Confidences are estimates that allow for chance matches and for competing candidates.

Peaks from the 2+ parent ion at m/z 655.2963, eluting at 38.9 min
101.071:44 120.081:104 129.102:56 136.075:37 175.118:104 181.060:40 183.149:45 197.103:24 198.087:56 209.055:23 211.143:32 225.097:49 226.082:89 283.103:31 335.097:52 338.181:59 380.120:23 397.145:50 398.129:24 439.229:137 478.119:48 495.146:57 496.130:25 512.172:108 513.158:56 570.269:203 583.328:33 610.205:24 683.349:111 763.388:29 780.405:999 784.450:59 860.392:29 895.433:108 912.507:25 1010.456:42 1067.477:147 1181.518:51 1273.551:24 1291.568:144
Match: QNGDDPLMTYR
Match confidence: high
Modifications: none; Monoisotopic mass: 1308.5769 Da; Explained intensity: 75%; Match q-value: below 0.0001; From protein: Prelamin-A/C (Lmna, P48678); Protein positions: 472-482; Neutral mass: 1308.578 Da
Assigned peaks: 175.118 y1 | 338.181 y2 | 439.229 y3 | 570.269 y4 | 683.349 y5 | 780.405 y6 | 895.433 y7 | 1010.456 y8 | 1067.477 y9 | 1181.518 y10 | 225.097 b2-H2O | 226.082 b2-NH3 | 283.103 b3-NH3 | 397.145 b4-H2O | 398.129 b4-NH3 | 512.172 b5-H2O | 513.158 b5-NH3 | 610.205 b6-NH3 | 101.071 a1 | 183.149 internal PL-CO | 211.143 internal PL | 136.075 Y immonium

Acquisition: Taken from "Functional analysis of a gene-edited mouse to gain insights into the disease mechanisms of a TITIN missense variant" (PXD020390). The sample was sourced from Mus musculus. Sample conditions: material: heart. Cleavage enzyme: trypsin. Instrument of acquisition: Q Exactive.